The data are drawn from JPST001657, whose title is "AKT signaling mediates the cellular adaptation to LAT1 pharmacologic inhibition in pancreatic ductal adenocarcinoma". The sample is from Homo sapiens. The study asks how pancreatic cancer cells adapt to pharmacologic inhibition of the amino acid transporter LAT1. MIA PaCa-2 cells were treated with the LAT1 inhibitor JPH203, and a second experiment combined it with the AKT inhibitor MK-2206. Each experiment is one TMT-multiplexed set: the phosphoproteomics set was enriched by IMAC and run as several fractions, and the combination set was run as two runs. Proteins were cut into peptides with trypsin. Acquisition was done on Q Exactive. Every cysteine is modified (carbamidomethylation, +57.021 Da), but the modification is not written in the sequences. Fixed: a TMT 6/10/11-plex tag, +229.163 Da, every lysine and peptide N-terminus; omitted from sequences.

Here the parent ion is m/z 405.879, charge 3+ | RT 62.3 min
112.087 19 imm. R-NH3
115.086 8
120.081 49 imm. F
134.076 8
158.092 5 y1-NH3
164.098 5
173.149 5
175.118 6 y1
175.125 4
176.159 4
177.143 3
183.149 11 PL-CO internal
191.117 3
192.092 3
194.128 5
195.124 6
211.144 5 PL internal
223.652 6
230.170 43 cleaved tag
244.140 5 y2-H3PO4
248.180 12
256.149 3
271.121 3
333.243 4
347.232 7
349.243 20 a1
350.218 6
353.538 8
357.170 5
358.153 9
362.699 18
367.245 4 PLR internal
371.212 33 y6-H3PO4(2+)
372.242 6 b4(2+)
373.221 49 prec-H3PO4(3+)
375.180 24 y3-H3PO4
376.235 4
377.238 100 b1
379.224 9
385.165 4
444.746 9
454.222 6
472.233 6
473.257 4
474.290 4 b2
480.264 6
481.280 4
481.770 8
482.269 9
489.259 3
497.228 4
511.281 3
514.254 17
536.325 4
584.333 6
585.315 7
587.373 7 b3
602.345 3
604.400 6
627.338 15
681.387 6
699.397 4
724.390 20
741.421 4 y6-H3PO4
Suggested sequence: FPLRMS(ph)R
Match confidence: 99%
Runners-up: none
Mods: phosphorylation on S6
Elemental formula: C48[13C]4H88N14[15N]O14PS
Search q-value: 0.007
Taxon: Homo sapiens
Precursor neutral mass: 1214.615 Da